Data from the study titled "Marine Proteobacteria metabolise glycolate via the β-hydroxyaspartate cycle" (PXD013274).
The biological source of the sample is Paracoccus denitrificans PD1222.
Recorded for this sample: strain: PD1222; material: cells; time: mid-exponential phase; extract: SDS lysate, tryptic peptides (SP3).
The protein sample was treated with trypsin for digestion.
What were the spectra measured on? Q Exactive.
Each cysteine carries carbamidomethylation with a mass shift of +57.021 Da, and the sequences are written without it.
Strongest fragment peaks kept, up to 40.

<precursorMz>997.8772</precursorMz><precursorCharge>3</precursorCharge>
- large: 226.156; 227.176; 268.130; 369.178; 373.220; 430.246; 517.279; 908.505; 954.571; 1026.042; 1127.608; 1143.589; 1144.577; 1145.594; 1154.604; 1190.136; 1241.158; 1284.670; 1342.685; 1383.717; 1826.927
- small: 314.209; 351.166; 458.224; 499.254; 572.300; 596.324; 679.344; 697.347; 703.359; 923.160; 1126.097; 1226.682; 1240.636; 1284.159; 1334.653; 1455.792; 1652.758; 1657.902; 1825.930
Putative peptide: LLPTSTAGSLPKPSWLAQPETLWSPWK
Confidence: 90%
Modified residues: none
Molecular formula: C142H215N33O38
Bonds covered: 12 of 26
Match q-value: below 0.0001
Species: Paracoccus denitrificans
Neutral mass: 2990.610 Da
Residues whose order the peaks leave open: P3-T4, S5-T6, S9-L10, P11-K12, P13-L16, A17-Q18, P19-L22, P25-K27
Explained peaks:
* 226.16 = internal PK
* 227.18 = b2
* 430.25 = y3
* 458.22 = internal PTSTA
* 517.28 = y4
* 572.30 = y9++
* 596.32 = internal PKPSW
* 703.36 = y5
* 1026.04 = y17++
* 1126.10 = y19++
* 1143.59 = y9
* 1145.59 = y20-H2O++
* 1154.60 = y20++
* 1190.14 = y21++
* 1284.16 = y23++
* 1284.67 = y23++ isotope
* 1342.69 = y11
* 1825.93 = y15
* 1826.93 = y15 isotope